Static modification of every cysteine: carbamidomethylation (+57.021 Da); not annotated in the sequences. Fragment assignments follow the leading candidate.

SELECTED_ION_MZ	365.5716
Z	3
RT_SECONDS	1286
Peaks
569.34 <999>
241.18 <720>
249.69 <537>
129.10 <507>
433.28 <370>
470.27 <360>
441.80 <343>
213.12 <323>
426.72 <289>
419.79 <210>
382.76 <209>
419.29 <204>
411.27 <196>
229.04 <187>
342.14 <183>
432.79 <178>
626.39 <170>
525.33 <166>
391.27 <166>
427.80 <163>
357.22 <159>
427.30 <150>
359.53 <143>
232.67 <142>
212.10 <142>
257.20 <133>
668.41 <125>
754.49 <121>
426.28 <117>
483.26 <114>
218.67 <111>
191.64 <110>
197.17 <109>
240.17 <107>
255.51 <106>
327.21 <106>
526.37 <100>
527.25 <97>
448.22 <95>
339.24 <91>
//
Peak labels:
mz,ion
129.10,b2^2+
213.12,y2
240.17,b2-NH3
257.20,b2
339.24,b3-NH3
357.22,VRT internal
382.76,b7-NH3^2+
391.27,b7^2+
426.28,AVVR internal
427.30,b4
432.79,b8-H2O^2+
433.28,b8-NH3^2+
441.80,b8^2+
470.27,y4
526.37,b5
569.34,y5
668.41,y6
Candidate peptides:
1. KKVAVVRTPP: 0.99
Mods: none
Intensity explained: 50%
Bonds covered: 6 of 9
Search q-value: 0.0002
Protein match: Microtubule-associated protein tau (MAPT, P10636)
Residues: 541-550
Taxon: Homo sapiens

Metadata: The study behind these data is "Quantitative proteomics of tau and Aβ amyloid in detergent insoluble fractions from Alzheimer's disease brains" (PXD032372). The material is from Homo sapiens. Digestion was done with Lys-N. Recorded with HCD fragmentation (instrument: Orbitrap Eclipse).